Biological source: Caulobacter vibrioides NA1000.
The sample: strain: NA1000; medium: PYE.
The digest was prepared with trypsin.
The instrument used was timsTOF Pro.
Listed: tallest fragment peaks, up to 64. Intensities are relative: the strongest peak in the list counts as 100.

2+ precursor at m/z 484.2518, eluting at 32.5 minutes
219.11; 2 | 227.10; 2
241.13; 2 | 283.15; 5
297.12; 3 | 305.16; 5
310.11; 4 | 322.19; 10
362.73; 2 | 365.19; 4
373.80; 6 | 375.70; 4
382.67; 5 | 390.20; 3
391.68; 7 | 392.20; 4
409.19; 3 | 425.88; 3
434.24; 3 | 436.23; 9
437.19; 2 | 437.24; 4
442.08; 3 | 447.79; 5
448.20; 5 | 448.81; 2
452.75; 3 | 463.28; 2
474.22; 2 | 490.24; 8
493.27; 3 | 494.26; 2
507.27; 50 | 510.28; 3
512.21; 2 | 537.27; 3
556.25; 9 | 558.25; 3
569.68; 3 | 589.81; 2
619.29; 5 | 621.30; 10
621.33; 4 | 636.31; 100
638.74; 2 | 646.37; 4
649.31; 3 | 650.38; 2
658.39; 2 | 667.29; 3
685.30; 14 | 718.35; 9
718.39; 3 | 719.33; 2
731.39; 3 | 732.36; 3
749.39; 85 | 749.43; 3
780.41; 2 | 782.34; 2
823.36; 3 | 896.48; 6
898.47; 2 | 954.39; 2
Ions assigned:
| m/z | ion |
|---|---|
| 322.19 | y2 +FR |
| 436.23 | y3 +N |
| 507.27 | y4 +A |
| 636.31 | y5 +E |
| 749.39 | y6 +I |
| 219.11 | b2 +AF |
| 305.16 | y2-NH3 |
| 490.24 | y4-NH3 |
| 619.29 | y5-NH3 |
| 731.39 | y6-H2O |
| 732.36 | y6-NH3 |
Top candidate: AFIEANFR
Reliability: 99%
Modified residues: none | Monoisotopic mass: 966.4923 Da | Precursor mass error: -3.4 ppm | Cleavages seen: 5 of 7 | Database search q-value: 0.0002 | Taxon: Caulobacter vibrioides